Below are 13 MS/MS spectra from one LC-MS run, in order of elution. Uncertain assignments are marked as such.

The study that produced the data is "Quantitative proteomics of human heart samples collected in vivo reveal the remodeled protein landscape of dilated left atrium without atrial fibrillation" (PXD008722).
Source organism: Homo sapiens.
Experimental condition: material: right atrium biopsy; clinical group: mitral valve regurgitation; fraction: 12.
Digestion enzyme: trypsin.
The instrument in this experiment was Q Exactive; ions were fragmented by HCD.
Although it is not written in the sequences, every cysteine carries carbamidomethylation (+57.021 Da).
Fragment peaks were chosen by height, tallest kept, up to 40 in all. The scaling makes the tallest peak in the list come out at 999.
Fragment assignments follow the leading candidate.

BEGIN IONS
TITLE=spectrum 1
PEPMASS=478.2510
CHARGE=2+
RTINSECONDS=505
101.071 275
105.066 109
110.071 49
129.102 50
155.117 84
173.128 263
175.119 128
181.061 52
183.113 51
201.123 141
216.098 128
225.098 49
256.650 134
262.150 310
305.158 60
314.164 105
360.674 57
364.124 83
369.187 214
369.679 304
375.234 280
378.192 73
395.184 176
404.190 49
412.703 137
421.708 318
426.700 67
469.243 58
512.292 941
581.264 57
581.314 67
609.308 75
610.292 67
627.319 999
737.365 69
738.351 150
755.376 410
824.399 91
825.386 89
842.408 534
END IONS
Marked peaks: 101.07 is imm. Q; 110.07 is imm. H; 173.13 is a2; 175.12 is y1; 183.11 is b2-H2O; 201.12 is b2; 216.10 is int. SQ; 256.65 is y4++; 262.15 is y2; 305.16 is y5-H2O++; 314.16 is y5++; 369.19 is y6-H2O++; 369.68 is y6-NH3++; 375.23 is y3; 378.19 is y6++; 412.70 is y7-H2O++; 421.71 is y7++; 469.24 is prec-H2O++; 512.29 is y4; 581.26 is b5; 609.31 is y5-H2O; 610.29 is y5-NH3; 627.32 is y5; 737.37 is y6-H2O; 738.35 is y6-NH3; 755.38 is y6; 824.40 is y7-H2O; 825.39 is y7-NH3; 842.41 is y7
Peptide: LSQN(deam)HISR, probability 99%
Monoisotopic mass: 954.4883 Da

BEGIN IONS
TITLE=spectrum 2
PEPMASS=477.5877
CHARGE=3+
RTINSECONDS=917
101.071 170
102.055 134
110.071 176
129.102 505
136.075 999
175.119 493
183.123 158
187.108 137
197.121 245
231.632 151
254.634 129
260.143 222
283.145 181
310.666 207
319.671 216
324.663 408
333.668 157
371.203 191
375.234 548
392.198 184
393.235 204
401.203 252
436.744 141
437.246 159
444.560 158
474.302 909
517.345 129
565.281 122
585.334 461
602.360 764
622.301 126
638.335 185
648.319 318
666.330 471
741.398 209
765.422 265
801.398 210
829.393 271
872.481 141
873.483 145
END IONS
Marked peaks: 101.07 is imm. Q; 110.07 is imm. H; 136.08 is imm. Y; 175.12 is y1; 197.12 is b3++; 254.63 is b4++; 283.15 is b5++; 324.66 is b6-H2O++; 333.67 is b6++; 375.23 is y3; 393.24 is b3; 474.30 is y4; 565.28 is b5; 585.33 is y5-NH3; 602.36 is y5; 638.34 is a6; 648.32 is b6-H2O; 666.33 is b6; 765.42 is y6; 801.40 is a7; 829.39 is b7
Peptide: RVHS(fo)GTYQVTVR, probability 85% / other, probability 15%
Monoisotopic mass: 1429.7426 Da

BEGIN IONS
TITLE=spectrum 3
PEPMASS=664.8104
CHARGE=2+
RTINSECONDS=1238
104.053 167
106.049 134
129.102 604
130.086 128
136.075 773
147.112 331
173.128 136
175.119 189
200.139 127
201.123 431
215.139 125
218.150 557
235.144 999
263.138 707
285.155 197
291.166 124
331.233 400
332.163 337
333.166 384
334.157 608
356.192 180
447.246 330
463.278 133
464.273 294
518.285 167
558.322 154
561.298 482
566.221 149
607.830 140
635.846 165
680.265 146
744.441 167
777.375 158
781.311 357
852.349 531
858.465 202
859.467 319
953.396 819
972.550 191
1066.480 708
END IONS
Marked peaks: 129.10 is y1-H2O; 130.09 is y1-NH3; 136.08 is imm. Y; 147.11 is y1; 215.14 is int. IT; 235.14 is a2; 263.14 is b2; 291.17 is y3; 566.22 is y5; 680.27 is y6; 781.31 is y7; 852.35 is y8; 953.40 is y9; 1066.48 is y10
Peptide: YVITATNS(fo)CGSK, probability 85% / YVITATNSCGS(fo)K, probability 5%
Same sequence; the site is what is uncertain.
Monoisotopic mass: 1327.6078 Da

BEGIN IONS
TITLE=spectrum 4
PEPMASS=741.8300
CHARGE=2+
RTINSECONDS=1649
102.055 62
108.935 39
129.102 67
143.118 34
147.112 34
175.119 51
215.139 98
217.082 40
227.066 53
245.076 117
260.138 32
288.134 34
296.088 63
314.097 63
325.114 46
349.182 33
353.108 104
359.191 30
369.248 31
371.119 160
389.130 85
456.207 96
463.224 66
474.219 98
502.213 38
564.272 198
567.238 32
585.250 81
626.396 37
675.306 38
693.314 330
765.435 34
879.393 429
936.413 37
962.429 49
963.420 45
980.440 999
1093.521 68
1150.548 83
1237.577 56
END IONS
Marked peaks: 102.06 is a1; 175.12 is y1; 215.14 is int. IT; 217.08 is a2; 227.07 is b2-H2O; 245.08 is b2; 260.14 is int. TW-CO; 288.13 is int. TW; 314.10 is b3-H2O; 349.18 is y3; 359.19 is int. SGIT; 371.12 is b4-H2O; 389.13 is b4; 463.22 is y4; 474.22 is a5; 502.21 is b5; 564.27 is y5; 585.25 is b6-H2O; 675.31 is y6-H2O; 693.31 is y6; 879.39 is y7; 962.43 is y8-H2O; 963.42 is y8-NH3; 980.44 is y8; 1093.52 is y9; 1150.55 is y10; 1237.58 is y11
Peptide: EDSGITWETNSSR selected as M+1, probability 99%
Monoisotopic mass: 1480.6430 Da

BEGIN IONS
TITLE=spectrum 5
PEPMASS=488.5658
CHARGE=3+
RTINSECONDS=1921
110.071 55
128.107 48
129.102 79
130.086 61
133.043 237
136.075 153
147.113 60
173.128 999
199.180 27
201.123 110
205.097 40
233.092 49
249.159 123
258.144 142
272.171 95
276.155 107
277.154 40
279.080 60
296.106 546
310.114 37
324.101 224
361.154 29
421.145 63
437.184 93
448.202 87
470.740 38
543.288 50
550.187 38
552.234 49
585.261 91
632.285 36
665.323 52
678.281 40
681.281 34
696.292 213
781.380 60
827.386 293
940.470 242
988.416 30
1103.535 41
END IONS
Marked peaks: 110.07 is imm. H; 129.10 is y1-H2O; 130.09 is y1-NH3; 133.04 is imm. C(cam); 136.08 is imm. Y; 147.11 is y1; 173.13 is a2; 201.12 is b2; 249.16 is int. YI-CO; 258.14 is y2-H2O; 276.16 is y2; 277.15 is int. YI; 296.11 is int. CY-CO; 310.11 is int. HGD; 324.10 is int. CY; 361.15 is b3; 437.18 is int. LCY; 448.20 is y4; 470.74 is y8++; 585.26 is y5; 632.29 is y10++; 696.29 is y6-H2O; 827.39 is y7; 940.47 is y8; 1103.54 is y9
Peptide: SLCYIIT(fo)HGDEK, probability 90%
Monoisotopic mass: 1462.6762 Da

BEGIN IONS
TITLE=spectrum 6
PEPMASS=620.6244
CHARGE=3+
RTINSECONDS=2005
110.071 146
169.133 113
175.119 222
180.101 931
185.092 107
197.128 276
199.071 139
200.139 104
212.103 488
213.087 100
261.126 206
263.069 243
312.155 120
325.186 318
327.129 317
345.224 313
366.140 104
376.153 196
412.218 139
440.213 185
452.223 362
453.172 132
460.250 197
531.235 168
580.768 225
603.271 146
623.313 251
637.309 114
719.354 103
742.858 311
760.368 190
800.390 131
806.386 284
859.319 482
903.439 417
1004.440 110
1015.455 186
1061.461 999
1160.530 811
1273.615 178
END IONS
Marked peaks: 110.07 is imm. H; 175.12 is y1; 185.09 is int. DP-CO; 197.13 is b2-CH4SO; 212.10 is int. PN; 213.09 is int. DP; 261.13 is b2; 263.07 is int. M(ox)D; 312.16 is b3-CH4SO; 325.19 is int. PNI; 327.13 is int. DPN; 345.22 is y3; 376.15 is b3; 440.21 is int. DPNI; 460.25 is y4; 531.24 is y9++; 580.77 is y10++; 623.31 is y5; 637.31 is y11++; 742.86 is y13++; 760.37 is y6; 1004.44 is y8; 1061.46 is y9; 1160.53 is y10; 1273.62 is y11
Peptide: IM(ox)DPNIVGS(fo)EHYDVAR, probability 90%
Monoisotopic mass: 1858.8520 Da

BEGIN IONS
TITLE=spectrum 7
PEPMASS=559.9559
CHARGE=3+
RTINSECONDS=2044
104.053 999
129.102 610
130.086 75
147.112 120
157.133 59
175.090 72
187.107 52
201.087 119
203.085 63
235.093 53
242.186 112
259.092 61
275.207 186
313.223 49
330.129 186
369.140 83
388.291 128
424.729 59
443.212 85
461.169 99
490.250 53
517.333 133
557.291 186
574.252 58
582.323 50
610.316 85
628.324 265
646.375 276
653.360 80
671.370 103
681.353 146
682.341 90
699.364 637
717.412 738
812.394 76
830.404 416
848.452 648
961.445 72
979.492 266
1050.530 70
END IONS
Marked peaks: 104.05 is imm. M; 129.10 is y1-H2O; 130.09 is y1-NH3; 147.11 is y1; 175.09 is int. AM-CO; 201.09 is int. AE; 203.09 is int. AM; 242.19 is int. LK; 259.09 is int. EE; 275.21 is y2; 313.22 is b3; 330.13 is int. AEE; 388.29 is y3; 424.73 is y7++; 443.21 is int. AEEL; 461.17 is int. MAEE; 490.25 is y8++; 517.33 is y4; 557.29 is b5; 610.32 is b6-H2O; 628.32 is b6; 646.38 is y5; 671.37 is a7; 681.35 is b7-H2O; 682.34 is b7-NH3; 699.36 is b7; 717.41 is y6; 812.39 is b8-H2O; 830.40 is b8; 848.45 is y7; 961.45 is b9; 979.49 is y8; 1050.53 is y9
Peptide: KAIT(fo)DAAMMAEELKK, probability 85% / other, probability 15%
Monoisotopic mass: 1676.8477 Da

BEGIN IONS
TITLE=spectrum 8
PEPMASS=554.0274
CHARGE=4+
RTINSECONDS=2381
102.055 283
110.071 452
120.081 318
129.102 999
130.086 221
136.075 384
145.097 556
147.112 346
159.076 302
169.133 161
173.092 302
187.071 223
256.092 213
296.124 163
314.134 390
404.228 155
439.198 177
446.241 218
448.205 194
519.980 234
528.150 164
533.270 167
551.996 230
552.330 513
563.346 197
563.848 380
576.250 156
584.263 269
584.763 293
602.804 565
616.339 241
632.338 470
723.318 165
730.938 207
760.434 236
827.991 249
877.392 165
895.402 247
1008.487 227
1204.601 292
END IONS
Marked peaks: 102.06 is imm. E; 110.07 is imm. H; 120.08 is imm. F; 129.10 is y1-H2O; 130.09 is y1-NH3; 145.10 is a2; 147.11 is y1; 173.09 is b2; 296.12 is int. PTD-H2O; 314.13 is int. PTD; 404.23 is y3; 446.24 is y7++; 448.21 is b8++; 533.27 is y4; 576.25 is b5; 602.80 is y10++; 632.34 is y5; 723.32 is b6; 760.43 is y6; 877.39 is b8-H2O; 895.40 is b8; 1008.49 is b9; 1204.60 is y10
Peptide: TAEHHFTALPTDMKVEWAK selected as M+1, probability 99%
Monoisotopic mass: 2211.0783 Da

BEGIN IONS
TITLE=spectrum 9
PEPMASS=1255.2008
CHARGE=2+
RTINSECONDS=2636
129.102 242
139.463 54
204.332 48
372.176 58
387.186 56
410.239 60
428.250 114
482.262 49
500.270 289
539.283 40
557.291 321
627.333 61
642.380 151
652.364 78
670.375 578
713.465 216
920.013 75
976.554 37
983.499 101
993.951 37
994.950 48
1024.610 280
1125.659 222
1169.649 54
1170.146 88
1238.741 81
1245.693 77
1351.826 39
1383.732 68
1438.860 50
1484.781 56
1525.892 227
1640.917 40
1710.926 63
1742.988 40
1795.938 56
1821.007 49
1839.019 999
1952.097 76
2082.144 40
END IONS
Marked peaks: 129.10 is y1-H2O; 372.18 is int. EEI; 387.19 is int. KEE; 410.24 is b4-H2O; 428.25 is b4; 500.27 is int. KEEI; 539.28 is b5-H2O; 557.29 is b5; 642.38 is a6; 652.36 is b6-H2O; 670.38 is b6; 713.47 is y6; 920.01 is y17++; 976.55 is y18++; 983.50 is b9; 1024.61 is y9; 1125.66 is y10; 1169.65 is y21++; 1170.15 is y21++ M+1; 1238.74 is y11; 1245.69 is prec-H2O++; 1351.83 is y12; 1383.73 is b13; 1438.86 is y13; 1484.78 is b14; 1525.89 is y14; 1640.92 is y15; 1795.94 is b17; 1821.01 is y17-H2O; 1839.02 is y17; 1952.10 is y18
Peptide: AVKEEIPTDSSLITPVDRPVLTK selected as M+1, probability 99%
Monoisotopic mass: 2507.3847 Da

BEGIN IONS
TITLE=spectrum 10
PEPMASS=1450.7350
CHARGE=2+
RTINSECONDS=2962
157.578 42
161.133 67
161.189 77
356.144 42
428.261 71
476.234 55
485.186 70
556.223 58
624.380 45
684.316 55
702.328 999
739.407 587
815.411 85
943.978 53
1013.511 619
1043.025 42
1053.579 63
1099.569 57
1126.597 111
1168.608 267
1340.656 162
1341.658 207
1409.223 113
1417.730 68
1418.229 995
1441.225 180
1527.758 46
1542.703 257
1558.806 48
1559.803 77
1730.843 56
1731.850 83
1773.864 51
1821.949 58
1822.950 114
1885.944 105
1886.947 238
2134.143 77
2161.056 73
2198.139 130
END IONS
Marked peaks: 356.14 is int. PEE; 428.26 is b4; 476.23 is y4; 485.19 is int. PEEE; 556.22 is int. PEEEA; 624.38 is b6; 684.32 is y6-H2O; 702.33 is y6; 739.41 is b7; 815.41 is y7; 1013.51 is y9; 1053.58 is b9; 1126.60 is y10; 1168.61 is b10; 1340.66 is b12; 1341.66 is b12 M+1; 1417.73 is prec-CH4SO++; 1418.23 is prec-CH4SO++ M+1; 1441.23 is prec-NH3++; 1558.81 is y14; 1559.80 is y14 M+1; 1730.84 is y16; 1731.85 is y16 M+1; 1821.95 is b17-CH4SO; 1822.95 is b17-CH4SO M+1; 1885.94 is b17; 1886.95 is b17 M+1
Peptide: RVATPVDWKDGDSVM(ox)VLPTIPEEEAK selected as M+2, probability 90%
Monoisotopic mass: 2897.4481 Da

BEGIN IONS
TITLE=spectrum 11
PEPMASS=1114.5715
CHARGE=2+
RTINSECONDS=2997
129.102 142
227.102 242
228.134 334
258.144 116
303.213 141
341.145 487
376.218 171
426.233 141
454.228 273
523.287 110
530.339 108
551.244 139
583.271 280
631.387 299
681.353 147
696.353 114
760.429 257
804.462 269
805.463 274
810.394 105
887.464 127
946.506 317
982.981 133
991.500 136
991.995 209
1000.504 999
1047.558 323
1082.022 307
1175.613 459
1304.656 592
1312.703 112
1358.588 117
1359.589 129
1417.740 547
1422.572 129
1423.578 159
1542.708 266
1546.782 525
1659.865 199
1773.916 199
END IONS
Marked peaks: 129.10 is y1-H2O; 227.10 is int. PE; 228.13 is b2; 303.21 is y2; 341.15 is int. NPE; 426.23 is a4; 454.23 is b4; 530.34 is y4; 551.24 is b5-NH3; 583.27 is int. PENLE; 631.39 is y5; 681.35 is b6; 696.35 is int. PENLEL; 760.43 is y6; 810.39 is b7; 887.46 is y14++; 946.51 is y7; 991.50 is y16-H2O++; 992.00 is y16-NH3++; 1000.50 is y16++; 1047.56 is y8; 1175.61 is y9; 1304.66 is y10; 1417.74 is y11; 1546.78 is y12; 1659.87 is y13; 1773.92 is y14
Peptide: LNPENLELEQTWETNIRK selected as M+1, probability 99%
Monoisotopic mass: 2226.1281 Da

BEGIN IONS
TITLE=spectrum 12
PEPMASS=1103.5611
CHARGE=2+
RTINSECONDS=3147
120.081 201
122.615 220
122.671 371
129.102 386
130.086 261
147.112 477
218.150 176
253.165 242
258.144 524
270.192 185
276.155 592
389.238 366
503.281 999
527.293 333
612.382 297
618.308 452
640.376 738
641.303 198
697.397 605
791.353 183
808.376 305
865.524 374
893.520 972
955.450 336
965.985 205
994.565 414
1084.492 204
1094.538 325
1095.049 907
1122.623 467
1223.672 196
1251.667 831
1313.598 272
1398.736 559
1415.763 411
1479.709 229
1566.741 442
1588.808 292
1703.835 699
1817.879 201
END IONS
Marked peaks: 120.08 is imm. F; 129.10 is y1-H2O; 130.09 is y1-NH3; 147.11 is y1; 253.17 is b2-NH3; 258.14 is y2-H2O; 270.19 is b2; 276.16 is y2; 389.24 is y3; 503.28 is y4; 527.29 is b4; 612.38 is a5; 618.31 is y5; 640.38 is b5; 697.40 is b6; 791.35 is y6-NH3; 808.38 is y6; 865.52 is a8; 893.52 is b8; 955.45 is y7; 965.99 is b16++; 994.57 is b9; 1084.49 is y8; 1095.05 is prec-NH3++; 1122.62 is b10; 1223.67 is a11; 1251.67 is b11; 1313.60 is y10; 1398.74 is b12; 1566.74 is y13; 1588.81 is b13; 1703.84 is b14; 1817.88 is b15
Peptide: LREQLGPVTQEFW(kyn)DNLEK, probability 90%
Monoisotopic mass: 2205.1066 Da

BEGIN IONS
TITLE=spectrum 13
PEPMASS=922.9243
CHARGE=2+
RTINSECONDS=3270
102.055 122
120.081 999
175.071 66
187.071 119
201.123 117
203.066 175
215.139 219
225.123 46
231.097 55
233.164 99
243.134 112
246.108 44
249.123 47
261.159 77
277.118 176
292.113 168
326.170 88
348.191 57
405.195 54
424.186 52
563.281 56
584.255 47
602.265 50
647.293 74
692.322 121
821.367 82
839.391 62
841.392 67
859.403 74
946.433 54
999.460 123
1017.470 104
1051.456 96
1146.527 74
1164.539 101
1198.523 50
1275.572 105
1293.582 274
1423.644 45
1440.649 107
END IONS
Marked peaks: 102.06 is a1; 120.08 is imm. F; 175.07 is int. SS(fo)-CO; 187.07 is y2-H2O; 201.12 is int. LS; 203.07 is int. SS(fo); 215.14 is a2; 225.12 is b2-H2O; 231.10 is int. TE; 233.16 is int. FL-CO; 243.13 is b2; 249.12 is int. FE-CO; 261.16 is int. FL; 277.12 is int. FE; 292.11 is y3; 326.17 is b3-H2O; 348.19 is int. FLS; 405.20 is y4; 424.19 is int. FEF; 584.26 is b5-H2O; 602.27 is b5; 647.29 is b11++; 841.39 is b7-H2O; 859.40 is b7; 946.43 is b8; 999.46 is b9-H2O; 1017.47 is b9; 1146.53 is b10-H2O; 1164.54 is b10; 1275.57 is b11-H2O; 1293.58 is b11; 1440.65 is b12
Peptide: ELTEEKESAFEFLSS(fo)A, probability 75% / ELTEEKESAFEFLS(fo)SA, probability 15%
Same sequence; the site is what is uncertain.